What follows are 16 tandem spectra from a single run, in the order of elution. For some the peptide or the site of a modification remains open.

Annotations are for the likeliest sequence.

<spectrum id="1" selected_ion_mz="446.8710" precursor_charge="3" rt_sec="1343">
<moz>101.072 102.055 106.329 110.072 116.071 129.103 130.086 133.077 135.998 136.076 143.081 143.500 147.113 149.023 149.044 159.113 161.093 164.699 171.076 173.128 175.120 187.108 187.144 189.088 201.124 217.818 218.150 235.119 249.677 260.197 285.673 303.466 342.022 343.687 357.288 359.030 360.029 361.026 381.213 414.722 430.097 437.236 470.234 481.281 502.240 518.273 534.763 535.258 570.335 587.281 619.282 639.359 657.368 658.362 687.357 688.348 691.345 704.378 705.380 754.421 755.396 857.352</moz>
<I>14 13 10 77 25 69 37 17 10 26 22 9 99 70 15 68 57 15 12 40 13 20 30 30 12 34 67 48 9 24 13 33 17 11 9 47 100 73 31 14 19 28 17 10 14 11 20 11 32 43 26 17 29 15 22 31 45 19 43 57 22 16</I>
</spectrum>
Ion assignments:
147.113 y1
110.072 imm H
129.103 y1-18
218.150 y2
161.093 a2
587.281 y10-64(2+)
130.086 y1-17
381.213 y3
189.088 b2
136.076 imm Y
619.282 y10(2+)
502.240 y8-18(2+)
101.072 imm Q
102.055 imm E
171.076 b2-18
201.124 y2-17
Plausible peptides:
1. TSEEHM[Oxidation]QVYAK (more likely than not)

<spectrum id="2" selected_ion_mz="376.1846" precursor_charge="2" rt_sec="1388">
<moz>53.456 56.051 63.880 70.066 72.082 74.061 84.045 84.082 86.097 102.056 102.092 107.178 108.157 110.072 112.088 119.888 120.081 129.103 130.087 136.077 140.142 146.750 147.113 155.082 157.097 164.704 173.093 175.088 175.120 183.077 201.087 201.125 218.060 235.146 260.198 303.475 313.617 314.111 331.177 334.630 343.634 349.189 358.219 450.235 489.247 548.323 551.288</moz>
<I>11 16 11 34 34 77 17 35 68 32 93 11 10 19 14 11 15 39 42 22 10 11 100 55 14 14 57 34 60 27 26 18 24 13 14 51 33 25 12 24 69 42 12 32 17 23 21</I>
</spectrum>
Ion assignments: none
Plausible peptides: not identified

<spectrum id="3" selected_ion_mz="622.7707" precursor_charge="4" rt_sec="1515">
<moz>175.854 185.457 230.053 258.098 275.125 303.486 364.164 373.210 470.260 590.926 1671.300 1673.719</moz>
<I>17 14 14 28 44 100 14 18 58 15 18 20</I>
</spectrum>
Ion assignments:
470.260 y4
275.125 b2
373.210 y3
364.164 int HPE
Plausible peptides:
1. HHPEHHDDDVHDANYQAPPEK (about even)

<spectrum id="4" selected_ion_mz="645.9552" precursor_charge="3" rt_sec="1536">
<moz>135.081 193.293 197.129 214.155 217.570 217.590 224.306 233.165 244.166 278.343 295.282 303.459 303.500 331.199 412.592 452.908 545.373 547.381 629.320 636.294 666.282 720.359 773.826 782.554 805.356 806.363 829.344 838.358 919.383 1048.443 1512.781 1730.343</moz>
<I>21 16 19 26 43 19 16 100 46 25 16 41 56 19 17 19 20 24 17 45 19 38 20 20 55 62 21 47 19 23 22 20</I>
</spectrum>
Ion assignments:
233.165 a2
838.358 y16(2+)
244.166 y2
720.359 y8
829.344 y16-18(2+)
773.826 y15(2+)
331.199 y3
666.282 b5
Plausible peptides:
1. FIEM[Oxidation]EAHNNNGGTSSSPK (highly likely)
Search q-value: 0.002 | Protein match: Karst, isoform E (kst, A8JNJ6) | Organism: Drosophila melanogaster

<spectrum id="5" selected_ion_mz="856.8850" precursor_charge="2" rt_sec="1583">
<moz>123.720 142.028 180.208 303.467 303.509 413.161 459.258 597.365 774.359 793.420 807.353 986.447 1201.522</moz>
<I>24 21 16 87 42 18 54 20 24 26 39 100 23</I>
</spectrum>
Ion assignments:
986.447 y9
459.258 y4
807.353 y15(2+)
774.359 y7
Plausible peptides:
1. VPEGESQPDEGEPSQK (highly likely)
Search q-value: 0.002 | Protein match: LD24839p (Dmel\CG15141, Q9VJE3) | Organism: Drosophila melanogaster

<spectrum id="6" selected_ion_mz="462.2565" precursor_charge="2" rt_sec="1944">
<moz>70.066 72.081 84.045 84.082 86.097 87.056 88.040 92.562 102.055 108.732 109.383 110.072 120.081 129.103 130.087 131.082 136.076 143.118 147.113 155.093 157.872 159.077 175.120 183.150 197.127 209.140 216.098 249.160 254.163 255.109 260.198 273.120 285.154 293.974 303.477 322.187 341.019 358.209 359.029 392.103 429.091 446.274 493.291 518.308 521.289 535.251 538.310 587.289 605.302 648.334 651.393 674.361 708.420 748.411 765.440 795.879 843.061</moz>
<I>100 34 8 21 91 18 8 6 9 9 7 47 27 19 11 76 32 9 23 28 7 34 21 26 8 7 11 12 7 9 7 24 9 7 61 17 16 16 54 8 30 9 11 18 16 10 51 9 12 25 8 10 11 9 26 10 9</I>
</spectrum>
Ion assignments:
86.097 imm L/I
120.081 imm F
648.334 y5
147.113 y1
84.082 imm K-17
129.103 y1-18
518.308 b4
130.087 y1-17
535.251 y4
102.055 imm E
84.045 imm E-18
Plausible peptides:
1. KFLEQMK (about even)

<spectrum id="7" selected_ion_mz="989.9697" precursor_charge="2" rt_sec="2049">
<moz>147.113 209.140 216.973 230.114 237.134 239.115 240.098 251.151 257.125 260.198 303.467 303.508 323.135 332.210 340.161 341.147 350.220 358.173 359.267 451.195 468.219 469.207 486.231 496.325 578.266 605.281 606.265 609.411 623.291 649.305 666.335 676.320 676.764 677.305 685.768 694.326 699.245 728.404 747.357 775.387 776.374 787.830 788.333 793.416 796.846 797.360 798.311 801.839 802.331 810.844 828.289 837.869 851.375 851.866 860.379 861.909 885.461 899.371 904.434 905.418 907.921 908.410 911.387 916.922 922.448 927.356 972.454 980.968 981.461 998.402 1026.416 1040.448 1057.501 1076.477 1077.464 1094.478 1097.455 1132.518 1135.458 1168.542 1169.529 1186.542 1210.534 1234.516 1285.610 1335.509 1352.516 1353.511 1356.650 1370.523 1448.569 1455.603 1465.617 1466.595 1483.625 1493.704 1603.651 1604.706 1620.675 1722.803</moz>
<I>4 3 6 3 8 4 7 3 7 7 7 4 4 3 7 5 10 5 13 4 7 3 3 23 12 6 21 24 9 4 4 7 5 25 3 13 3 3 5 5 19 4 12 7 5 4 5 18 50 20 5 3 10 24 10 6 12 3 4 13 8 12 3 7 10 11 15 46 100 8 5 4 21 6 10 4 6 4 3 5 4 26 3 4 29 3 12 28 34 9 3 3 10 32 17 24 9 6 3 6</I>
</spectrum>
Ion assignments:
981.461 p-17(2+)
802.331 b14-17(2+)
980.968 p-18(2+)
1356.650 y12
1466.595 b13-17
1285.610 y11
1353.511 b12-17
1186.542 y10
677.305 b6-17
609.411 y5
1493.704 y13
851.866 b15-17(2+)
496.325 y4
606.265 b5-17
1057.501 y9
810.844 b14(2+)
776.374 b7-17
801.839 b14-18(2+)
1483.625 b13
359.267 y3
694.326 b6
905.418 b8-17
908.410 b16-17(2+)
1352.516 b12-18
885.461 y7
1465.617 b13-18
851.375 b15-18(2+)
1077.464 b10-17
922.448 b8
350.220 int IHV
860.379 b15(2+)
623.291 b5
1603.651 b14-17
1370.523 b12
237.134 int HV
907.921 b16-18(2+)
260.198 y2
468.219 b4-18
340.161 b3-18
257.125 b2
676.320 b6-18
916.922 b16(2+)
240.098 b2-17
861.909 y15(2+)
605.281 b5-18
1722.803 y15
1076.477 b10-18
747.357 y13(2+)
1168.542 y10-18
358.173 b3
341.147 b3-17
775.387 b7-18
676.764 b12-18(2+)
1094.478 b10
904.434 b8-18
666.335 a6
1169.529 y10-17
239.115 b2-18
147.113 y1
209.140 int HV-28
685.768 b12(2+)
230.114 int QT
486.231 b4
1620.675 b14
251.151 int IH
469.207 b4-17
Plausible peptides:
1. QQTQHAVEGDC[+58.0055]DIHVLK (highly likely)
Protein match: Alpha-2-HS-glycoprotein (AHSG, P12763) | Organism: Bos taurus

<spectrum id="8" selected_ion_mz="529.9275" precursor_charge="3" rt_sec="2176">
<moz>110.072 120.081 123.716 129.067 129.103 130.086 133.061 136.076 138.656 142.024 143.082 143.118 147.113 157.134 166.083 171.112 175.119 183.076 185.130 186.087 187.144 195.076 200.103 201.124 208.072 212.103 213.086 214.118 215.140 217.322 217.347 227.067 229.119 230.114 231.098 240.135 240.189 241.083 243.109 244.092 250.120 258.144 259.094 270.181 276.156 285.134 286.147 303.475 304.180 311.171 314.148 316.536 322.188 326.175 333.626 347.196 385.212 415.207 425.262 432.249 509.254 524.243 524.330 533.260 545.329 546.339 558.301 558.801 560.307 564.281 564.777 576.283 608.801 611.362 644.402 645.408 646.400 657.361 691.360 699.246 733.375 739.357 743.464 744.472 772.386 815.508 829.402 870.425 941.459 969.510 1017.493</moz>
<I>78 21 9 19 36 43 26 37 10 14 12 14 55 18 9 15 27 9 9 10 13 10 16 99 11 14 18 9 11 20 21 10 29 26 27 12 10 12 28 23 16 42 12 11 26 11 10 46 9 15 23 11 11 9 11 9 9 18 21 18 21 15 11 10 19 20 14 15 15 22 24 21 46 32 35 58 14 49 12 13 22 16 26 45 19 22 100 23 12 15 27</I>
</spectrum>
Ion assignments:
110.072 imm H
147.113 y1
608.801 y10(2+)
130.086 y1-17
258.144 y2-18
129.103 y1-18
1017.493 y8
231.098 a2
276.156 y2
564.777 y9-17(2+)
870.425 y7
564.281 y9-18(2+)
733.375 y6
120.081 imm F
509.254 y8(2+)
241.083 b2-18
259.094 b2
Plausible peptides:
1. EEIAQFHEQSLEK (highly likely)
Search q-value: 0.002 | Protein match: 26S proteasome regulatory subunit 6B (Rpt3R, Q9VH79) | Organism: Drosophila melanogaster

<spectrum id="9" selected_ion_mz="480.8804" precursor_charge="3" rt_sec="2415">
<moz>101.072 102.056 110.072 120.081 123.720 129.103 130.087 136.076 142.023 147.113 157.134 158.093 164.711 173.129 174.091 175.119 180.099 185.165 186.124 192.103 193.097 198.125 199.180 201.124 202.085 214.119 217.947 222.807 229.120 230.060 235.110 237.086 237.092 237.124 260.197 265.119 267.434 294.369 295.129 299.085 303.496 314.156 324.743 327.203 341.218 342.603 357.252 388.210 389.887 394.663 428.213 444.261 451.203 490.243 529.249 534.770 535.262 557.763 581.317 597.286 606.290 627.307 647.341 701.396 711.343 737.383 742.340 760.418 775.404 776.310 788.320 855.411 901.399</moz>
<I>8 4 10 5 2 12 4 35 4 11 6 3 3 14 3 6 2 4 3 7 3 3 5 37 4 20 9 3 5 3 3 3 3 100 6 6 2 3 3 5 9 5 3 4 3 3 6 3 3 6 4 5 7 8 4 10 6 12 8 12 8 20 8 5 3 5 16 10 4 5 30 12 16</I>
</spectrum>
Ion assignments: none
Plausible peptides: unidentified

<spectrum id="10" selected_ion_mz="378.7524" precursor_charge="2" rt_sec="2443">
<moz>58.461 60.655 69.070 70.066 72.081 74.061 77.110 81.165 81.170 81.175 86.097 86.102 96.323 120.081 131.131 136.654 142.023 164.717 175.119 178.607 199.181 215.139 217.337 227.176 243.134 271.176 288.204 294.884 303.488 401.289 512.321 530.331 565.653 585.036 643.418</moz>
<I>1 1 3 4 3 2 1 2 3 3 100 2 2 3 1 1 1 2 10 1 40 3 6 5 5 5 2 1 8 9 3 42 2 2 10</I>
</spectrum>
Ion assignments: none
Plausible peptides: unidentified

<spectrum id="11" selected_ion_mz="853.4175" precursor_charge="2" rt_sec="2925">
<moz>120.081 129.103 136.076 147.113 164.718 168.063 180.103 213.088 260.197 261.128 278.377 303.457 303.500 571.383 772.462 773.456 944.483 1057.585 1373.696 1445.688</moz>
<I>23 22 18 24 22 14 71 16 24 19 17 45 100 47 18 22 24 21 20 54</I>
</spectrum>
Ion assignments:
1445.688 y13
571.383 y5
944.483 y8
260.197 y2
147.113 y1
129.103 y1-18
1057.585 y9
261.128 b2
Plausible peptides:
1. LM[Oxidation]EDGSLDEEPLTLK (highly likely)
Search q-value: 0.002

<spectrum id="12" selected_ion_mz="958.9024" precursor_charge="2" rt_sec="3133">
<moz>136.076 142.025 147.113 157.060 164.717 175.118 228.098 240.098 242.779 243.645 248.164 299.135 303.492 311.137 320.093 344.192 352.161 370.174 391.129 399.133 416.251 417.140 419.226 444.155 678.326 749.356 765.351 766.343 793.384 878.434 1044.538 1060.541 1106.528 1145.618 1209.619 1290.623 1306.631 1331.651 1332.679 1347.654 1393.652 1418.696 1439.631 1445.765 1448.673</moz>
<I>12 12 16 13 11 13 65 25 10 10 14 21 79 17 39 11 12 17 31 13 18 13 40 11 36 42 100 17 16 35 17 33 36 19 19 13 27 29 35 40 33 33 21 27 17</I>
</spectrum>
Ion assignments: none
Plausible peptides: unknown

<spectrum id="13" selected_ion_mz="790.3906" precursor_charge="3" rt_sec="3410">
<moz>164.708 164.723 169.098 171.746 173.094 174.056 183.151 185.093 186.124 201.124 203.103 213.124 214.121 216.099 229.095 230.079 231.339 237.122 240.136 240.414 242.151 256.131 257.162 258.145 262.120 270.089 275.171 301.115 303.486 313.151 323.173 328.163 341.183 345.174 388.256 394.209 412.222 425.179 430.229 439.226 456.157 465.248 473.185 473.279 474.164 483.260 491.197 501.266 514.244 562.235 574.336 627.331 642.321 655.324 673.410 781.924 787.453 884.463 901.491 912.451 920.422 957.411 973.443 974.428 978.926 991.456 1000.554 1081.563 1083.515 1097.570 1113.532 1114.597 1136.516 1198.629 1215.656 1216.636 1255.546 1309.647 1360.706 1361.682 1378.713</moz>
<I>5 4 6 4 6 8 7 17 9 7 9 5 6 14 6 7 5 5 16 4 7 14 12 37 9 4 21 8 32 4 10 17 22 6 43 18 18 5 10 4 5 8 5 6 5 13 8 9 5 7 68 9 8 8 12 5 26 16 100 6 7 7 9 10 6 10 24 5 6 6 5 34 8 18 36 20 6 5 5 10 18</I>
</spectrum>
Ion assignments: none
Plausible peptides: unidentified

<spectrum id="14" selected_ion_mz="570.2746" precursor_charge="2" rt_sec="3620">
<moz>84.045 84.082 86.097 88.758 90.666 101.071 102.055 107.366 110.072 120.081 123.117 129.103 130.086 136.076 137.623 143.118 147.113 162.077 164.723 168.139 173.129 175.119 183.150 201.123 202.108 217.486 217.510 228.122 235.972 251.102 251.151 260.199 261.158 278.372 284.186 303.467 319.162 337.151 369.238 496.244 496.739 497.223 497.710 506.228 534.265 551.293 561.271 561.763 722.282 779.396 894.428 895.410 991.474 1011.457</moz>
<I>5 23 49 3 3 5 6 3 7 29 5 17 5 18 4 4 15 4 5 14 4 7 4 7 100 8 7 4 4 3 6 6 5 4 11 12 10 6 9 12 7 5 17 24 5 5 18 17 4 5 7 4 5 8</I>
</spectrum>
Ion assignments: none
Plausible peptides: none found

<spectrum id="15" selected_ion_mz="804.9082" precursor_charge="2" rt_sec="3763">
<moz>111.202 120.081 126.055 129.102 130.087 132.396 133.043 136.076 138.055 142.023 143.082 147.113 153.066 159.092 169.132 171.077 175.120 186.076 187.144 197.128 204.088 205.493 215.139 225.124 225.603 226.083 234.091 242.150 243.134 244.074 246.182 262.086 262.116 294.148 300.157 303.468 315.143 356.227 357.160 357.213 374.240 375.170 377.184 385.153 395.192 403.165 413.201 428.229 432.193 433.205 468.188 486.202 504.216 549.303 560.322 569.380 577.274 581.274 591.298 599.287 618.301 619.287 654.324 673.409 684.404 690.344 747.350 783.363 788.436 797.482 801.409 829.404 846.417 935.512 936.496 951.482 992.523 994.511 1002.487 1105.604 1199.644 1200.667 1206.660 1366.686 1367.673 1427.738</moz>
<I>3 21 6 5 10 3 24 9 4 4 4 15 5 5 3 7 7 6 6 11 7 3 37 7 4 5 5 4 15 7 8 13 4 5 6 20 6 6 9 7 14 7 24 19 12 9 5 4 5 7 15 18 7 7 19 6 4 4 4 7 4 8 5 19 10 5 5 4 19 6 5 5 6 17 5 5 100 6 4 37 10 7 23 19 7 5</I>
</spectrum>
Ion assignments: none
Plausible peptides: unknown

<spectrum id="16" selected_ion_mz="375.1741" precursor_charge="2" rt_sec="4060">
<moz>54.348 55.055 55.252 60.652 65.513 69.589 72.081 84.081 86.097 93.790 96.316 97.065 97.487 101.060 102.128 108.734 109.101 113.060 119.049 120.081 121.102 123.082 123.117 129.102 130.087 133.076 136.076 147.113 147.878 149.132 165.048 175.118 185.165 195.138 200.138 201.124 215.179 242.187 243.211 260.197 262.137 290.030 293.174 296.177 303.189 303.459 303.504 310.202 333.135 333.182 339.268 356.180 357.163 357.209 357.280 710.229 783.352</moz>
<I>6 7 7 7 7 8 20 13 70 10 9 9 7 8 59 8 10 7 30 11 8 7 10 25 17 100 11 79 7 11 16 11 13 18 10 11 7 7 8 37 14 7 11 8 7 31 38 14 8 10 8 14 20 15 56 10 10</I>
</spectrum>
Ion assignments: none
Plausible peptides: no confident match

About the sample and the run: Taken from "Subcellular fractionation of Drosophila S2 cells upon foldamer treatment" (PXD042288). The analysed material came from Drosophila melanogaster. The study examines how synthetic foldamers that mimic double-stranded DNA affect the chromatin-bound proteome, with a focus on interference with the origin recognition complex. Drosophila cells were grown with 10 µM foldamer or without foldamer for 48 h, then separated into subcellular fractions for proteomic comparison. Cells were separated with a subcellular protein fractionation kit with an adapted MNase step, then digested by iST with SP3. Peptides were run on nanoLC C18 with a 50-min gradient and DDA on a Q Exactive HF or Orbitrap Exploris 480. Enzyme used for proteolysis: trypsin. The instrument was Q Exactive HF, and the fragmentation method was HCD.